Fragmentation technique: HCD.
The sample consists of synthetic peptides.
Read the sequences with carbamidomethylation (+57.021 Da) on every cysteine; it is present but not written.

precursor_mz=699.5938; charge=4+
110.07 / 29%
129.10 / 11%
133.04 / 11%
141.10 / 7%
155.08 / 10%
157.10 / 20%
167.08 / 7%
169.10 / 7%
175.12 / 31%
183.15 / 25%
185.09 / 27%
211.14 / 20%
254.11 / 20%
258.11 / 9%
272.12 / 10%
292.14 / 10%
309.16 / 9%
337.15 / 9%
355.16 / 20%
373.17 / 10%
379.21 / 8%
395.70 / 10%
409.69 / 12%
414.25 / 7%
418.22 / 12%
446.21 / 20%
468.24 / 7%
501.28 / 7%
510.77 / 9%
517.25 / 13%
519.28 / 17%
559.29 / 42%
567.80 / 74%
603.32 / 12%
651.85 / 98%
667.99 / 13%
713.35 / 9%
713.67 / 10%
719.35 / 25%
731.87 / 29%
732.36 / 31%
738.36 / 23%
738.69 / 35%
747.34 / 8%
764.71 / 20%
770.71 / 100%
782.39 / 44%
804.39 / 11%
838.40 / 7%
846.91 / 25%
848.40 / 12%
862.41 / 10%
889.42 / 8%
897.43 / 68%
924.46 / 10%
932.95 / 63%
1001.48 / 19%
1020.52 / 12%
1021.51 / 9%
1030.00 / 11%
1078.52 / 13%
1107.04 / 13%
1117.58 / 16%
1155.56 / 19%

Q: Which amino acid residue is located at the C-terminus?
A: Arginine [R].

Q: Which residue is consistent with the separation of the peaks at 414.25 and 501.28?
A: gap=87.03; residue=serine (S); residue mass=87.03

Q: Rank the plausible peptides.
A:
1. LPSSTPGPGHATETCPAPPGPERSPAAR (confidence 99%)

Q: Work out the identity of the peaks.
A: 770.71 y23³⁺, 651.85 y13²⁺, 567.80 y11²⁺, 897.43 y17²⁺, 932.95 y18²⁺, 782.39 y15²⁺, 559.29 y11-NH3²⁺, 738.69 y22³⁺ M+1, 732.36 y14²⁺ M+1, 175.12 y1, 110.07 H immonium, 731.87 y14²⁺, 185.09 PS internal, 846.91 y16²⁺, 719.35 y21³⁺, 183.15 a2, 738.36 y22³⁺, 211.14 b2, 157.10 PS-CO internal, 446.21 PGPGH internal, 254.11 PSS-H2O internal, 1155.56 y23²⁺, 1001.48 y19²⁺, 519.28 y10²⁺, 1117.58 y11-NH3, 1078.52 y21²⁺, 667.99 y19³⁺, 517.25 PGPGHA internal, 1107.04 y22²⁺, 1020.52 y10-NH3, 603.32 y12²⁺, 804.39 y24³⁺, 1030.00 y20²⁺, 133.04 C(cam) immonium, 862.41 y26³⁺, 292.14 PGH internal, 272.12 PSS internal, 373.17 PSST internal, 155.08 PG internal, 510.77 y10-NH3²⁺, 309.16 PGPG internal, 747.34 b15²⁺, 141.10 PA-CO internal, 468.24 b5-H2O, 501.28 y5, 414.25 y4, 169.10 PA internal, 167.08 PS-H2O internal, 838.40 y16-NH3²⁺